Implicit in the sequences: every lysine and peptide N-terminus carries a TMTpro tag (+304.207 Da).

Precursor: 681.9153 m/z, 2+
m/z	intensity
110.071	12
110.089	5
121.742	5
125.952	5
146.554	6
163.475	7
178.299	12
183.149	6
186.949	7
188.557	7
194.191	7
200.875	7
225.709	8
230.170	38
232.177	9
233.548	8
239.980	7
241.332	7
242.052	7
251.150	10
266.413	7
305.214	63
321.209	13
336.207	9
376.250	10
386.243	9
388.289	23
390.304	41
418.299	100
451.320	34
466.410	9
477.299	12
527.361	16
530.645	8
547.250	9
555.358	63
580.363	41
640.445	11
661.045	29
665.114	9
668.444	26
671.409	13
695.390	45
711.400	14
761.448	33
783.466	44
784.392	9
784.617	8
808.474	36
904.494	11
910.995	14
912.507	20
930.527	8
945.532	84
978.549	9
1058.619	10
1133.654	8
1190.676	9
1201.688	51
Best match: LPNGPEK [weak]
Neutral mass: 1361.816 Da
Assignments: b(1) 418.299; y(6) 945.532; cleaved tag 305.214; b(5) 783.466; a(1) 390.304; y(2) 580.363; y(1) 451.320; b(6) 912.507

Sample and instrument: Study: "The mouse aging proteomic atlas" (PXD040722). In terms of species, the sample is from Mus musculus. Experimental condition: strain: C57BL/6J; genotype: wild type; mixed in run: ages 6, 15, 24 and 30 months. Protease: trypsin. Note that the instrument was Orbitrap Fusion Lumos.